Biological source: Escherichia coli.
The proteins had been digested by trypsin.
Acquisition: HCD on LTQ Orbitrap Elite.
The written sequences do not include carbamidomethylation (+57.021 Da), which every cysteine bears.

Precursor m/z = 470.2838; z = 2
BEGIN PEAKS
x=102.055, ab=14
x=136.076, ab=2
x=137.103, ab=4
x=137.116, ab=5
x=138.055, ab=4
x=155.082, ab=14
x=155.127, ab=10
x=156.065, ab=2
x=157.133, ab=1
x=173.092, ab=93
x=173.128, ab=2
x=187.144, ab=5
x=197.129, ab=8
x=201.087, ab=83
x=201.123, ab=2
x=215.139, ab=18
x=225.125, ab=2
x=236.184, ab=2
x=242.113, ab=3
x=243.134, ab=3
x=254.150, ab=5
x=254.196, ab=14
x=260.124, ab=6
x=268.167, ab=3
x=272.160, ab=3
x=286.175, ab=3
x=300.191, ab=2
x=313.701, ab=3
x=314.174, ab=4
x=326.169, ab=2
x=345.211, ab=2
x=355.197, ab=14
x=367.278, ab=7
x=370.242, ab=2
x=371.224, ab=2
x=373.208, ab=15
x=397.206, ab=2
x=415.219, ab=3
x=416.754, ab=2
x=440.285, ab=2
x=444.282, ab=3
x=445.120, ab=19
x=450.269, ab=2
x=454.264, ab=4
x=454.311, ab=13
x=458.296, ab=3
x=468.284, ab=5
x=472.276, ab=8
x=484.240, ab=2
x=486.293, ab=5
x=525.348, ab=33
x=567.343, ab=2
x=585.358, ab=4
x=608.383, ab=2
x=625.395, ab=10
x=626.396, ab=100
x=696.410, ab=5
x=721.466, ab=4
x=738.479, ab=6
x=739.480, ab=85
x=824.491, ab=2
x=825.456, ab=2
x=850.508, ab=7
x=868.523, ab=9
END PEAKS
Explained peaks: imm. E = 102.055, y(1)-H2O = 137.116, y(1) = 155.127, a(2) = 173.092, int. SL-CO = 173.128, int. IT-CO = 187.144, int. IT-H2O = 197.129, b(2) = 201.087, int. SL = 201.123, int. IT = 215.139, int. EI-H2O = 225.125, y(2)-H2O = 236.184, int. TAS-H2O = 242.113, int. EI = 243.134, int. ASL-H2O = 254.150, y(2) = 254.196, int. TAS = 260.124, int. ASL = 272.160, a(3) = 286.175, int. SLV = 300.191, y(6)²⁺ = 313.701, b(3) = 314.174, y(3) = 367.278, y(7)²⁺ = 370.242, int. ITAS = 373.208, b(4)-H2O = 397.206, b(4) = 415.219, y(4) = 454.311, y(5) = 525.348, y(6)-H2O = 608.383, y(6) = 626.396, y(7)-H2O = 721.466, y(7) = 739.480, y(8)-H2O = 850.508, y(8) = 868.523
Candidates, best first:
1. AEITASLVK[Label:13C(6)15N(2)]: 99%
Modified residues: a heavy SILAC label on K9
Elemental formula: C35[13C]6H74N8[15N]2O14
Precursor error: +0.3 ppm
Matched intensity: 81%
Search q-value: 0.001
Source protein: Elongation factor Ts (tsf, P0A6P3)
Position in protein: 2-10
Species: Escherichia coli
Precursor neutral mass: 938.553 Da
Order not fixed by the main ion series: none